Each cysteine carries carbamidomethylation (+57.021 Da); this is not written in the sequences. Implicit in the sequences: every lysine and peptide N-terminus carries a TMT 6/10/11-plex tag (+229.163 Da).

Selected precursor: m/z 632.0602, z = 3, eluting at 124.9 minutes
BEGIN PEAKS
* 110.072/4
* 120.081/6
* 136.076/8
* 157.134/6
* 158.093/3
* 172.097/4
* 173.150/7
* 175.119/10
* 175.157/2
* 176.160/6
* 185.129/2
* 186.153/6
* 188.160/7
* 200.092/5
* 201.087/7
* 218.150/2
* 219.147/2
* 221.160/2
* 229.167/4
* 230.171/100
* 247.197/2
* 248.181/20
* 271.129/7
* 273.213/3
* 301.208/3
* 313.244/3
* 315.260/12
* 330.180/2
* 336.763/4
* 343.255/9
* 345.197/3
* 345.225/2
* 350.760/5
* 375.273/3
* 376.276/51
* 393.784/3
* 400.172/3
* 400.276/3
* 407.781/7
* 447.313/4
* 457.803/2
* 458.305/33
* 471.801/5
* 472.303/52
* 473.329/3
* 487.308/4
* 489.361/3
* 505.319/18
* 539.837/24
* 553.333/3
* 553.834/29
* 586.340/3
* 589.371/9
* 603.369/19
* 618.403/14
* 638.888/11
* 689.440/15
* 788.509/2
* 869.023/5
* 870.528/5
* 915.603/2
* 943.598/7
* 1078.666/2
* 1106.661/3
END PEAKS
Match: LKGGEYVALEK (99%)
Modified residues: only the fixed ones
Monoisotopic mass: 1893.1544 Da
Explained intensity: 62%
Cleavages seen: 9 of 10
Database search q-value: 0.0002
Assigned peaks: imm(Y) 136.076, int. AL-CO 157.134, int. AL 185.129, whole tag 230.171, a1 315.260, b1 343.255, y4++ 345.225, b2++ 350.760, y1 376.276, b4++ 407.781, b5++ 472.303, y2-H2O 487.308, y2 505.319, b6++ 553.834, b7++ 603.369, y3 618.403, b8++ 638.888, y4 689.440, y5 788.509, a5 915.603, b5 943.598, a6 1078.666, b6 1106.661

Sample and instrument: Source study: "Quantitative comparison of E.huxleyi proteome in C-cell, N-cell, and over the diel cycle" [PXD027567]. The sample is from Emiliania huxleyi. The proteins had been digested by trypsin. MS/MS on Q Exactive HF, fragmentation by HCD.